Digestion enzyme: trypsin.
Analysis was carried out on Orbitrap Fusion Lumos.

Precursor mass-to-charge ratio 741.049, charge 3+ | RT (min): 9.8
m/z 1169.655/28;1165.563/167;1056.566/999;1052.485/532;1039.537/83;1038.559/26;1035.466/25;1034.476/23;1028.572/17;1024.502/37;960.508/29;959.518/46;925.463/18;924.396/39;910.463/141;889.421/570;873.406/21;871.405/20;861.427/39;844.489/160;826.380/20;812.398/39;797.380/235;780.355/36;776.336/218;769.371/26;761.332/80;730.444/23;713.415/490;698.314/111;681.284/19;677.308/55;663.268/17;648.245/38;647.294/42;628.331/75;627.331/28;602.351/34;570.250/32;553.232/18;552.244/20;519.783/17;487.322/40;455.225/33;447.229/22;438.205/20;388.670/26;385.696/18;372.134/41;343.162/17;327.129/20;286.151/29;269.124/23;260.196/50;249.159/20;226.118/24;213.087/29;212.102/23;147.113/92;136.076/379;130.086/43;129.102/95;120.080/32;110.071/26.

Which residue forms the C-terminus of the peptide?
Residue: lysine (K).

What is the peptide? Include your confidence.
KPNC[Carbamidomethyl]FELYIPDNKDQVIK
Match confidence: very strong

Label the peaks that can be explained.
- 147.113: y1
- 260.196: y2
- 487.322: y4
- 602.351: y5
- 730.444: y6
- 844.489: y7
- 959.518: y8
- 1056.566: y9
- 1169.655: y10
- 647.294: b5
- 776.336: b6
- 388.670: b6 2+
- 889.421: b7
- 1052.485: b8
- 1165.563: b9
- 129.102: y1-H2O
- 130.086: y1-NH3
- 713.415: y6-NH3
- 1038.559: y9-H2O
- 1039.537: y9-NH3
- 519.783: y9-H2O 2+
- 871.405: b7-H2O
- 1034.476: b8-H2O
- 1035.466: b8-NH3
- 861.427: a7
- 212.102: internal-PN
- 213.087: internal-PD
- 327.129: internal-PDN
- 343.162: internal-DQV
- 372.134: internal-PNC[Carbamidomethyl]
- 455.225: internal-PDNK
- 570.250: internal-PDNKD
- 648.245: internal-PNC[Carbamidomethyl]FE
- 698.314: internal-PDNKDQ
- 761.332: internal-PNC[Carbamidomethyl]FEL
- 120.080: F immonium
- 136.076: Y immonium

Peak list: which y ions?
y1, y2, y4, y5, y6, y7, y8, y9 and y10.

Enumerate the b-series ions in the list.
b5, b6, b7, b8 and b9.

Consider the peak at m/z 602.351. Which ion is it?
The peak at m/z 602.351 comes from y5, that is, the last 5 residues (DQVIK), charge 1+.